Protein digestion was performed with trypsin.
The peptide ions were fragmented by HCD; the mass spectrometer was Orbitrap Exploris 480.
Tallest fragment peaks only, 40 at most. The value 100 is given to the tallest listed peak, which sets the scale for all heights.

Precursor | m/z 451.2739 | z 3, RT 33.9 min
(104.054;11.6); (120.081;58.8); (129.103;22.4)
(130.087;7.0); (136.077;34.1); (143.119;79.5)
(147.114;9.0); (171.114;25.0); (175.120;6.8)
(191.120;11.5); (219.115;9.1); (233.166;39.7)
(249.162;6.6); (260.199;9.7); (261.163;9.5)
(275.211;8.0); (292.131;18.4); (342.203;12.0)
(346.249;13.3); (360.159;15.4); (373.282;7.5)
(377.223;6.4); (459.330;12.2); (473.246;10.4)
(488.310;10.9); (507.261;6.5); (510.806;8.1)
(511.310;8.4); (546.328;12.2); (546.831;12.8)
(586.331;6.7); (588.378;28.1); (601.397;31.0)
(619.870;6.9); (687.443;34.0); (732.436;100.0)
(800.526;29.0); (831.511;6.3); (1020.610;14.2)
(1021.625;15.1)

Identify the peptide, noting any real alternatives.
LFAGYLVELAKK
Certainty: 0.99
Close rivals: none

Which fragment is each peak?
147.114 -> y_1 +K, 275.211 -> y_2 +K, 346.249 -> y_3 +A, 459.330 -> y_4 +L, 588.378 -> y_5 +E, 687.443 -> y_6 +V, 800.526 -> y_7 +L, 1020.610 -> y_9 +GY, 510.806 -> y_9^2+, 546.328 -> y_10^2+ +A, 619.870 -> y_11^2+ +F, 261.163 -> b_2 +LF, 129.103 -> y_1-H2O, 130.087 -> y_1-NH3, 233.166 -> a_2, 191.120 -> FA-CO internal, 219.115 -> FA internal, 292.131 -> AGY internal, 342.203 -> LVE internal, 120.081 -> imm. F, 136.077 -> imm. Y, 511.310 -> y_9^2+ 13C, 546.831 -> y_10^2+ 13C

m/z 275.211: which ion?
m/z 275.211, ion y_2, the last 2 residues (KK), charge 1+.

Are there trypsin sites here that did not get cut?
1 missed, following K11.

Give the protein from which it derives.
IclR family transcriptional regulator (C3Y92_17505, A0A4V0YR86, Solidesulfovibrio carbinolicus), residues 237 to 248.